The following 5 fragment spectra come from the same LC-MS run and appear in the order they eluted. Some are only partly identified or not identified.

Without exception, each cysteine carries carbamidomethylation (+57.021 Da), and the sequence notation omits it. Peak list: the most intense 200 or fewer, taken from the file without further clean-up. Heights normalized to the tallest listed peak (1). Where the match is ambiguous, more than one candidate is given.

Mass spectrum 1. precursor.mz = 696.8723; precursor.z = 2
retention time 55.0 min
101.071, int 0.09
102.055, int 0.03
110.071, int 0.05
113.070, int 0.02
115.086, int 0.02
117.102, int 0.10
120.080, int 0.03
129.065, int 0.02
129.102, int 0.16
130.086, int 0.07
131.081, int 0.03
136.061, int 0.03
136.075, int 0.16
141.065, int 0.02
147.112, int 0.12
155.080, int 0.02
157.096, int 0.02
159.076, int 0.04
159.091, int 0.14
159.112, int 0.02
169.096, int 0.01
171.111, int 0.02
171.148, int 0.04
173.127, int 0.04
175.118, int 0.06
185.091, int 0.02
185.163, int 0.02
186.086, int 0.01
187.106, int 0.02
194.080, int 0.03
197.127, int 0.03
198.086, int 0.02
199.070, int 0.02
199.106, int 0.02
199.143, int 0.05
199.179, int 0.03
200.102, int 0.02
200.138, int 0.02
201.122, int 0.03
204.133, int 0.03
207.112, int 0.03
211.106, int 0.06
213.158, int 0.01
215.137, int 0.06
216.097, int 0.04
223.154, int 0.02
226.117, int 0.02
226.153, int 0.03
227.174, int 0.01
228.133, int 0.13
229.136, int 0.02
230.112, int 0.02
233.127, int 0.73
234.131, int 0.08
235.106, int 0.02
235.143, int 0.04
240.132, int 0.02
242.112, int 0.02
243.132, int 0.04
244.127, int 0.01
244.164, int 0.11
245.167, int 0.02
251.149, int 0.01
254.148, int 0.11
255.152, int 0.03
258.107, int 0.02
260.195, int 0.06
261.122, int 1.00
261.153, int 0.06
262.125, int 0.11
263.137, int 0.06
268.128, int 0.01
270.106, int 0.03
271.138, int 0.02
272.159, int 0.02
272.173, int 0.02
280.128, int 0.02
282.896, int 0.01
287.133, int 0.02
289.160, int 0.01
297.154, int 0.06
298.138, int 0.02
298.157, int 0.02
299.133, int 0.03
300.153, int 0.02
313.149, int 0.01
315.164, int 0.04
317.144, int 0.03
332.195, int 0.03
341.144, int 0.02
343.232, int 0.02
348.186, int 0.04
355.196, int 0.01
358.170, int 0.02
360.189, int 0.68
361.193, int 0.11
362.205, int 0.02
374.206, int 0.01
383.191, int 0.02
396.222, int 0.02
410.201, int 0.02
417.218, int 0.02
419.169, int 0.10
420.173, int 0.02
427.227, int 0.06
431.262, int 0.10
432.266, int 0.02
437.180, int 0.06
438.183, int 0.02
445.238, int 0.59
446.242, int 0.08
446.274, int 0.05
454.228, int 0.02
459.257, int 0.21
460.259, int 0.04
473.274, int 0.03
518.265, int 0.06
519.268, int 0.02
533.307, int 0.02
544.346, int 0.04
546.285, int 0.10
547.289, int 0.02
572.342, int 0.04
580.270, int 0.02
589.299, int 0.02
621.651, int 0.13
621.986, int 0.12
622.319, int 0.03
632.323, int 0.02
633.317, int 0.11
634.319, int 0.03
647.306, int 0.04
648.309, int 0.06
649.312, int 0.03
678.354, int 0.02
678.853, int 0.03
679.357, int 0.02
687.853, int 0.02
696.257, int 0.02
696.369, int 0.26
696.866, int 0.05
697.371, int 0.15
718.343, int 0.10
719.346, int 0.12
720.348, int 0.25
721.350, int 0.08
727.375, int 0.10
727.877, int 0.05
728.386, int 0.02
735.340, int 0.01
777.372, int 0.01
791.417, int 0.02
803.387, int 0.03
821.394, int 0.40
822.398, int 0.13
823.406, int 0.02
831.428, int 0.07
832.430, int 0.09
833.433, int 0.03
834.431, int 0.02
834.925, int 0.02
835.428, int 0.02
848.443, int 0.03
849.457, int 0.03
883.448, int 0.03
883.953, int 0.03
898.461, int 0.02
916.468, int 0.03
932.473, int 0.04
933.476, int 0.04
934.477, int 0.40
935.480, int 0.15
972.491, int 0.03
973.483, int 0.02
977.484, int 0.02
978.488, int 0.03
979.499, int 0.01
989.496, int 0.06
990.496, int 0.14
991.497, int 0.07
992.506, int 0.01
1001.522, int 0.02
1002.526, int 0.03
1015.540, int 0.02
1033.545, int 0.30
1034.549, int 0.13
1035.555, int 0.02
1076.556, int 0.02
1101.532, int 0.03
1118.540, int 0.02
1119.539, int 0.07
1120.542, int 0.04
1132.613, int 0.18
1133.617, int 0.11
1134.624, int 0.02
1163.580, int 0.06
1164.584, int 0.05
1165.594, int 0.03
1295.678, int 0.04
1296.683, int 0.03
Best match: not identified
Precursor neutral mass: 1391.730 Da
Part of the spectrum fits: ASLEGTLAETQNR (2+), giving b2 159.076, y1 175.118, b3 272.159, y2 289.160, y3 417.218, y4 518.265, y5 647.306, y6 718.343, y7 831.428, b10 973.483, y9 989.496, y10 1118.540

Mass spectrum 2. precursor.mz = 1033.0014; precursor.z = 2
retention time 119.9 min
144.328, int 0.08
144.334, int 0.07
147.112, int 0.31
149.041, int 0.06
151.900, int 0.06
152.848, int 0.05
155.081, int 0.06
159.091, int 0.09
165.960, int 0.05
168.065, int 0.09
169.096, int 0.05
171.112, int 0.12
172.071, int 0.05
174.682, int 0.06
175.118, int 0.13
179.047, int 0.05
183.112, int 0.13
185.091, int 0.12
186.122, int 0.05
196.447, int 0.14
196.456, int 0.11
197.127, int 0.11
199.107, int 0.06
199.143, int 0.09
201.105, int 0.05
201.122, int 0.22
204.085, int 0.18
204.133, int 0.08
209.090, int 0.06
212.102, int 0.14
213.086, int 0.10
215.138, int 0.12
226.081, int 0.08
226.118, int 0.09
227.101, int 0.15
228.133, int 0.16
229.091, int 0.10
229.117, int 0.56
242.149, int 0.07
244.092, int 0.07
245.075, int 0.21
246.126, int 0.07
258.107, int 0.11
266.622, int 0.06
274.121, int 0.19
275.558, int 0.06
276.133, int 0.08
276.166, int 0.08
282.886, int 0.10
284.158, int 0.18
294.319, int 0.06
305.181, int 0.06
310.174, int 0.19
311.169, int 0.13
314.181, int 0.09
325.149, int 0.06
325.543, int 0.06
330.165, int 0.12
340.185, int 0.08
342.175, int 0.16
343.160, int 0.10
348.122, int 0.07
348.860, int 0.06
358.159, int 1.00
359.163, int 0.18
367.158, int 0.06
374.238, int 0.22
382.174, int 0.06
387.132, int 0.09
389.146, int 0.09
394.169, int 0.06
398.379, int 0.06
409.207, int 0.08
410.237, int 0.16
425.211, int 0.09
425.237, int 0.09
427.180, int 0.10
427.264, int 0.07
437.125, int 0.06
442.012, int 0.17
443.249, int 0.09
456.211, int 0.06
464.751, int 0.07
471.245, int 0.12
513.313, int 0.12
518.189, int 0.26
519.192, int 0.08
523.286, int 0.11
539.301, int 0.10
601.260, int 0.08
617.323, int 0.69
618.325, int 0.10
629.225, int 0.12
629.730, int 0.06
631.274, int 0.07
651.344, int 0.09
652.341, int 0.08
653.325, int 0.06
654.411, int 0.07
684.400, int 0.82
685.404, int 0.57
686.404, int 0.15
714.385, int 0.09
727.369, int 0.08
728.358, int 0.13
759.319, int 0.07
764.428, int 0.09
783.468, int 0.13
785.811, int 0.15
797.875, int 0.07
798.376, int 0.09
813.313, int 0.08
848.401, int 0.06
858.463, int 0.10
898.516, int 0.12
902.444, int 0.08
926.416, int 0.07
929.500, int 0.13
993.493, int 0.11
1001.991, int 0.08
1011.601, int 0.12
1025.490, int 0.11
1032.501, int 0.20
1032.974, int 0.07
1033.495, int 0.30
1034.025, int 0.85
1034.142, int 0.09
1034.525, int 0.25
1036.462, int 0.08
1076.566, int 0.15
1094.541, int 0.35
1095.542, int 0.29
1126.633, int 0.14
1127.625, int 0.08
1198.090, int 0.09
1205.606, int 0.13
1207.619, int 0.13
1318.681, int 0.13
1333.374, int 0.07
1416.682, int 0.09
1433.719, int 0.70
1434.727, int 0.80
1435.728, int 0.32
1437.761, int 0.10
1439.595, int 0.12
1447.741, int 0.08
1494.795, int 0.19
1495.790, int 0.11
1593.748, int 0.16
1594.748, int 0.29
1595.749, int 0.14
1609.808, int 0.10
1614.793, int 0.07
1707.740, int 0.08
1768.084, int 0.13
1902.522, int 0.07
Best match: unknown
Precursor neutral mass: 2063.988 Da

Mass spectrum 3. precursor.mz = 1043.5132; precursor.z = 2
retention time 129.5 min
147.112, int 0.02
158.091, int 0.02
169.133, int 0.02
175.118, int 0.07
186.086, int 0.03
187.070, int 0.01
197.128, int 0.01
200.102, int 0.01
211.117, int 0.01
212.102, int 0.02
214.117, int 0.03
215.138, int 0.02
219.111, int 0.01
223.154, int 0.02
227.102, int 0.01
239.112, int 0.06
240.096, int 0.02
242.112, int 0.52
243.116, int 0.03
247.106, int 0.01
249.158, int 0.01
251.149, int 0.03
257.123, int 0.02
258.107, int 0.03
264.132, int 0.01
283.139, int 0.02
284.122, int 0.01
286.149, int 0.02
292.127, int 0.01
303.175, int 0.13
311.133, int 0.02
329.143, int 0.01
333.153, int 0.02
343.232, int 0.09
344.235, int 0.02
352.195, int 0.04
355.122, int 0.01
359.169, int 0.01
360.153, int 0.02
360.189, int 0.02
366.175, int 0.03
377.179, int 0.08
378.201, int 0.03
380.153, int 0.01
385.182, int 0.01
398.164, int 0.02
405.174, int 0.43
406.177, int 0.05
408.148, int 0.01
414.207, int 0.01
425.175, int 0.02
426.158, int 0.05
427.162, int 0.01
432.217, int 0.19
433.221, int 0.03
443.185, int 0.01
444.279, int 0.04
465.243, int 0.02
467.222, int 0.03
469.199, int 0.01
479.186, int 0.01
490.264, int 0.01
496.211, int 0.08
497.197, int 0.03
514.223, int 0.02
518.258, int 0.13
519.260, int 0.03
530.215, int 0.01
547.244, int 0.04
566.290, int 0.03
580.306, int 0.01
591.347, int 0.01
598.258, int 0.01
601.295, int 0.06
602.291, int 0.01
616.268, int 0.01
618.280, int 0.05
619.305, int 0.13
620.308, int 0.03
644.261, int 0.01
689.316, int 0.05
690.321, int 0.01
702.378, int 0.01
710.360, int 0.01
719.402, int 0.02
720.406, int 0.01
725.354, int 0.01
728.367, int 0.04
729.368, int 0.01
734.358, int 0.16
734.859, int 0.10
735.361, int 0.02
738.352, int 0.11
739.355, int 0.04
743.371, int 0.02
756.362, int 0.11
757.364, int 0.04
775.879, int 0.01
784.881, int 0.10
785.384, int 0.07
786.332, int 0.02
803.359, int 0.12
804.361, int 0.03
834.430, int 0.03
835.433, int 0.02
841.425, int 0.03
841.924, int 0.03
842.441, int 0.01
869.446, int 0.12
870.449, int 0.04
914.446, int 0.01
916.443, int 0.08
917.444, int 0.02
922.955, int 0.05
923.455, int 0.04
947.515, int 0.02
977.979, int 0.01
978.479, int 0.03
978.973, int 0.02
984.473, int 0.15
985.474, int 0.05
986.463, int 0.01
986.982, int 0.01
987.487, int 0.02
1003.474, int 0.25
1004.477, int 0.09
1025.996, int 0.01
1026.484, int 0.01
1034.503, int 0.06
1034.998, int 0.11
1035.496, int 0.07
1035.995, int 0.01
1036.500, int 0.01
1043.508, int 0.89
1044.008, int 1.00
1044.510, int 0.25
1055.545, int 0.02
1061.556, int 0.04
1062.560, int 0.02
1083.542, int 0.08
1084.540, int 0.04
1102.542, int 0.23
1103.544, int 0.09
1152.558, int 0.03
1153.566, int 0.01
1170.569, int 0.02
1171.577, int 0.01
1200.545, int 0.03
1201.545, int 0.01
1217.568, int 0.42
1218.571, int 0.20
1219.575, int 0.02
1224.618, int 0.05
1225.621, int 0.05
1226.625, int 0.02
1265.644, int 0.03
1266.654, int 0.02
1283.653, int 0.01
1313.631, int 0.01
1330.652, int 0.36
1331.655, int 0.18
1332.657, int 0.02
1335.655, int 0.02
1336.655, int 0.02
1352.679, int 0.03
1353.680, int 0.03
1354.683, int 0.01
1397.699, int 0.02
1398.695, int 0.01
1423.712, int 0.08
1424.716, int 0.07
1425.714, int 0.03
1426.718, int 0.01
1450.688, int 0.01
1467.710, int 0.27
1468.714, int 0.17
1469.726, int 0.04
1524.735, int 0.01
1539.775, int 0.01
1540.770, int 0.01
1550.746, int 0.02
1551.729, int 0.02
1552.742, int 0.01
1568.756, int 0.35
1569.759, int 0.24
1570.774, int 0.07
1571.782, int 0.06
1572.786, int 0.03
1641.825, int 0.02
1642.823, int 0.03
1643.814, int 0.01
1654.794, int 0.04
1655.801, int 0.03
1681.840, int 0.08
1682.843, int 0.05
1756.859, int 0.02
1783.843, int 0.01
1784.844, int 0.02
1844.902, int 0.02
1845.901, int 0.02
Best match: unassigned
Precursor neutral mass: 2085.012 Da

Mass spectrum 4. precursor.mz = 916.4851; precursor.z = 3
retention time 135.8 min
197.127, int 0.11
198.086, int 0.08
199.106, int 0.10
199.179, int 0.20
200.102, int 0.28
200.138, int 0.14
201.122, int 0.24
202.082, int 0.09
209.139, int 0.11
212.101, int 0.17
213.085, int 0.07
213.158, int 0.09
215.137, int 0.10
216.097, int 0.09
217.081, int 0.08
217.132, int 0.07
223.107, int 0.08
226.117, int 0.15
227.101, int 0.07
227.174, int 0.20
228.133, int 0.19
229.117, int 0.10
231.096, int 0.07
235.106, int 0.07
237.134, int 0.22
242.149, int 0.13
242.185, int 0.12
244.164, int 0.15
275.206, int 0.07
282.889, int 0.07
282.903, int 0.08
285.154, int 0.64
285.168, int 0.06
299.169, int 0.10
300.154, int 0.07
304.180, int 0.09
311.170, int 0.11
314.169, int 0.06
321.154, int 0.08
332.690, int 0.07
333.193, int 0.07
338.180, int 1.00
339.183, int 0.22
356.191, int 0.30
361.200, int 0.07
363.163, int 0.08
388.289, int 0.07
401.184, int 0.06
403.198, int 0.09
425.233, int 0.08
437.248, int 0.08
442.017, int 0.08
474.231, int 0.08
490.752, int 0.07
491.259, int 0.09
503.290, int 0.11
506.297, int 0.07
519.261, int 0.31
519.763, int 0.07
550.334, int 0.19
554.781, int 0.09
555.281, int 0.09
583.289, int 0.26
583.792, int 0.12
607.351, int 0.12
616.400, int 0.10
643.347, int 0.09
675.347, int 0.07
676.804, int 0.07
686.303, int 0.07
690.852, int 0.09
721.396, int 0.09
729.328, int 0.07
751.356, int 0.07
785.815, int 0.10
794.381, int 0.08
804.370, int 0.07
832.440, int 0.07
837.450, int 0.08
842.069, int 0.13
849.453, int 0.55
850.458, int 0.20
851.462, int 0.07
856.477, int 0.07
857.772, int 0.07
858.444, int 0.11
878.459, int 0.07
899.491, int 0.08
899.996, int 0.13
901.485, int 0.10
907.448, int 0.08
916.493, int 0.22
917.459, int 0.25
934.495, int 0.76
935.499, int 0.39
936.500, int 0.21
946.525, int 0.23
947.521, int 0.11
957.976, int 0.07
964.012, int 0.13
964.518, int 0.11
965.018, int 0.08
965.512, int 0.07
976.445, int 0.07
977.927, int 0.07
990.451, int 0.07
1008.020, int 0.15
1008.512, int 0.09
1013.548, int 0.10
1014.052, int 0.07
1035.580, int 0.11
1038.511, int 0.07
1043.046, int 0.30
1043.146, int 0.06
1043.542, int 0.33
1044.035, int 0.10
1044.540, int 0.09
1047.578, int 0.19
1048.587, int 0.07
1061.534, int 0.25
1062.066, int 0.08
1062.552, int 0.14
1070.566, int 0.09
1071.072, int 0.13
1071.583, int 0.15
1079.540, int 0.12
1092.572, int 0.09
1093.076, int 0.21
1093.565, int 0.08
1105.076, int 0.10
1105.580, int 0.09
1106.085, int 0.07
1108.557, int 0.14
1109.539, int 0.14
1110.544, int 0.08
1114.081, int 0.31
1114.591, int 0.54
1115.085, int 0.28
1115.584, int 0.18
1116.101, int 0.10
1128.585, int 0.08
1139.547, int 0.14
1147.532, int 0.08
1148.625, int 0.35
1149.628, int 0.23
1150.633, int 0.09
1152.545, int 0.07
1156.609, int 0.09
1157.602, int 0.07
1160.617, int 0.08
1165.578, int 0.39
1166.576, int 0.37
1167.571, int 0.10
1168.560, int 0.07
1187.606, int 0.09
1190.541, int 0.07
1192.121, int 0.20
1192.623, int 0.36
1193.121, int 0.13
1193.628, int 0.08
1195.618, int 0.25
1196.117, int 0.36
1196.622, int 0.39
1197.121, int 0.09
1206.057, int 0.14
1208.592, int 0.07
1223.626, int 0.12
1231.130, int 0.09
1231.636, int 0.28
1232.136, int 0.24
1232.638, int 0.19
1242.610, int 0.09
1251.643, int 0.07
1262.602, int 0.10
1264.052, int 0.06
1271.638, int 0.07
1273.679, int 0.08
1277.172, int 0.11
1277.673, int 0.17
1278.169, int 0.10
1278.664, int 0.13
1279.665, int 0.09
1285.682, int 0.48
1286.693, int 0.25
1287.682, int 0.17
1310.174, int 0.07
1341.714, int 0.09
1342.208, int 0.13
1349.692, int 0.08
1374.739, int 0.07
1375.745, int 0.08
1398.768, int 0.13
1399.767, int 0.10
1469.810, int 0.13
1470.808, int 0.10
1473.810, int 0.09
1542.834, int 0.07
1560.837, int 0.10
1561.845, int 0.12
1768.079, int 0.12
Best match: no peptide assigned
Precursor neutral mass: 2746.433 Da

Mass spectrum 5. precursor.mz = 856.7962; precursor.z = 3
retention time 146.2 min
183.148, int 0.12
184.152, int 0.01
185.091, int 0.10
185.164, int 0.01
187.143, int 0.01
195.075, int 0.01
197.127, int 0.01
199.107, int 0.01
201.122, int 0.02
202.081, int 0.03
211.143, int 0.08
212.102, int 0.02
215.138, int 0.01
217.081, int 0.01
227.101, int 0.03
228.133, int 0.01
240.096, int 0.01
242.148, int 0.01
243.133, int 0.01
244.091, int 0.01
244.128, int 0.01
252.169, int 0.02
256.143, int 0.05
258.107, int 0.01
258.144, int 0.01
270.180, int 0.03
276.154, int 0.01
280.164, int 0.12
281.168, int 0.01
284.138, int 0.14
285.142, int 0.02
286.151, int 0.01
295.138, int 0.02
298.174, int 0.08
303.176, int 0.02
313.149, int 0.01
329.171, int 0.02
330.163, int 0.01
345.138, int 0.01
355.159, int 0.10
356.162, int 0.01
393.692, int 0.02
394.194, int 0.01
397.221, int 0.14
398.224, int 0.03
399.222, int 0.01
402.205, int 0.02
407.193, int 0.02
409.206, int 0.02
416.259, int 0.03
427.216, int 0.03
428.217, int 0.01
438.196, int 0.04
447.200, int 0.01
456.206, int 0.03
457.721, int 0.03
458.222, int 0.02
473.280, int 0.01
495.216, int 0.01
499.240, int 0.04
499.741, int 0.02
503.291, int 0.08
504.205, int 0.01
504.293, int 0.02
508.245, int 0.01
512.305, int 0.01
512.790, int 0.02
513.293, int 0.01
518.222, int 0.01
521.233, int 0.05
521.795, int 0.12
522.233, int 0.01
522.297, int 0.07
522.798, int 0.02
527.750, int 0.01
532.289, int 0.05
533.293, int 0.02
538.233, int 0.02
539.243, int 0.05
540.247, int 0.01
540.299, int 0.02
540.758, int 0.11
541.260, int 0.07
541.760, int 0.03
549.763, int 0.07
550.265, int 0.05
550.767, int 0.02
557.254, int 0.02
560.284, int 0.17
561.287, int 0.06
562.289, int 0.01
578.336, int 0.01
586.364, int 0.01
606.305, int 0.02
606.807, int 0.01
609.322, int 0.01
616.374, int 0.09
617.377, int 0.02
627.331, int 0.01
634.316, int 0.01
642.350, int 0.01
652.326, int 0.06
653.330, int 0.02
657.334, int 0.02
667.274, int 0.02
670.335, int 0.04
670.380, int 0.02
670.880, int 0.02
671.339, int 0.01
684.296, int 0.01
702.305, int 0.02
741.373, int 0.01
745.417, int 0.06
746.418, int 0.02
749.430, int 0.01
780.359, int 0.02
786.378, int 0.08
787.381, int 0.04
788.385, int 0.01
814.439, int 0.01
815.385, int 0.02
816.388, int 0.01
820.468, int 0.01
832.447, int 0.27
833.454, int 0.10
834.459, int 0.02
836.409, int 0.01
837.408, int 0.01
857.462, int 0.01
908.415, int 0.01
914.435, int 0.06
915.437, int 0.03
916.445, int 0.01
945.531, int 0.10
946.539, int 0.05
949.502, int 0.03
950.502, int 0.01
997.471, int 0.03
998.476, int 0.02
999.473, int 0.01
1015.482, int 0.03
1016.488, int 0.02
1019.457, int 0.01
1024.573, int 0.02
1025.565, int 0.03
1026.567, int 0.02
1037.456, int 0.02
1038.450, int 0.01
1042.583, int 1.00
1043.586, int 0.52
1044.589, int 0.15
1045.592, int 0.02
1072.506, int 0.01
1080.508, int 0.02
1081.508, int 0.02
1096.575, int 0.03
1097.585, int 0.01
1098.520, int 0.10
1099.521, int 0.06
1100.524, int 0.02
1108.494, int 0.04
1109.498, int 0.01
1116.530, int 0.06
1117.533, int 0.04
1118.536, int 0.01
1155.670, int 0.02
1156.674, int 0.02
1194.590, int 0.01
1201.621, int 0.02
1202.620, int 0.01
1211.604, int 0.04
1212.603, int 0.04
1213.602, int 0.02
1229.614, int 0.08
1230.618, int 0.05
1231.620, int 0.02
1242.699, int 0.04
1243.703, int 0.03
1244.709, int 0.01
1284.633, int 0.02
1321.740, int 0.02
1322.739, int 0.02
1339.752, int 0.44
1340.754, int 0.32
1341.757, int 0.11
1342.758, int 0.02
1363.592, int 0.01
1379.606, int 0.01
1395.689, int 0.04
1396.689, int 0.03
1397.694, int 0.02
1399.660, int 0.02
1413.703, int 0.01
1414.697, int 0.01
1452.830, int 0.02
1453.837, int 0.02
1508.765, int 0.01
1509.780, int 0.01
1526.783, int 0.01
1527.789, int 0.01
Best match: none found
Precursor neutral mass: 2567.367 Da

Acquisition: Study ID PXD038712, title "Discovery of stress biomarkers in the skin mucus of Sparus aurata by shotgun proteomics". The sample originates from Sparus aurata. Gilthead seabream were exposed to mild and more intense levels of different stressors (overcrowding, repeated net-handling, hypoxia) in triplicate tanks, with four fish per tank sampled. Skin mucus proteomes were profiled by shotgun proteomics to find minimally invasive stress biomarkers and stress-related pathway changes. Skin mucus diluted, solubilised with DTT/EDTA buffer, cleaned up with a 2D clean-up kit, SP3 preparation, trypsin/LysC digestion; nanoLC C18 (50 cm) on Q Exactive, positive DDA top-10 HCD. Sample conditions: material: skin mucus; treatment: hypoxia. The digestion used trypsin. The instrument was Q Exactive.